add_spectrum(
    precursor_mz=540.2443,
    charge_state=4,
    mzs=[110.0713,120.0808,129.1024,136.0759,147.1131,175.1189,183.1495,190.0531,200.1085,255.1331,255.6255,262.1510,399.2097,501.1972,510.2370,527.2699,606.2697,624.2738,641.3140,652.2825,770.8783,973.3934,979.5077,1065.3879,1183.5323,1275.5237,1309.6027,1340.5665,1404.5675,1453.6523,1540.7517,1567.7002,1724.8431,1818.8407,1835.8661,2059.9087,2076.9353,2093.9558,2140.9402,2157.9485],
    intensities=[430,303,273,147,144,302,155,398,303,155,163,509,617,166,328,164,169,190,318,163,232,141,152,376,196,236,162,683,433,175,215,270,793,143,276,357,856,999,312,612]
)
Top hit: M[Oxidation]DEPS[Phospho]PLAQPLELNQHSR
How sure: low
Lower-ranked matches: MDEPS[Phospho]PLAQP[Oxidation]LELNQHSR, very low; MDEP[Oxidation]S[Phospho]PLAQPLELNQHSR, very low; MDEPS[Phospho]P[Oxidation]LAQPLELNQHSR, very low
Same sequence; the site is what is uncertain.
Observed mass: 2156.948 Da
Fragment ions, taking the likeliest candidate: imm H (110.0713), y1 (175.1189), y3++ (200.1085), y4-H2O++ (255.1331), y4-NH3++ (255.6255), y2 (262.1510), y3 (399.2097), y4-NH3 (510.2370), y4 (527.2699), y5-NH3 (624.2738), y5 (641.3140), y8-NH3 (979.5077), b9 (1065.3879), b11 (1275.5237), b12 (1404.5675), b13-CH4SO (1453.6523), b14-CH4SO (1567.7002)

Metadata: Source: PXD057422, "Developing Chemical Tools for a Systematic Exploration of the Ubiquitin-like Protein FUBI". Sample source (organism): Homo sapiens. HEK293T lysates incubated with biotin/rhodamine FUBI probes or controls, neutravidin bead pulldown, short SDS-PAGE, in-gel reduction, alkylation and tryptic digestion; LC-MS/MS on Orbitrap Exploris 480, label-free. Conditions of this sample: strain: HEK293T; material: cell lysate pulldown; extract: neutravidin affinity pulldown. Digestion protease: trypsin. The spectra were recorded on Orbitrap Exploris 480. Fragments with a clear isotope pattern were recalculated as singly charged ions.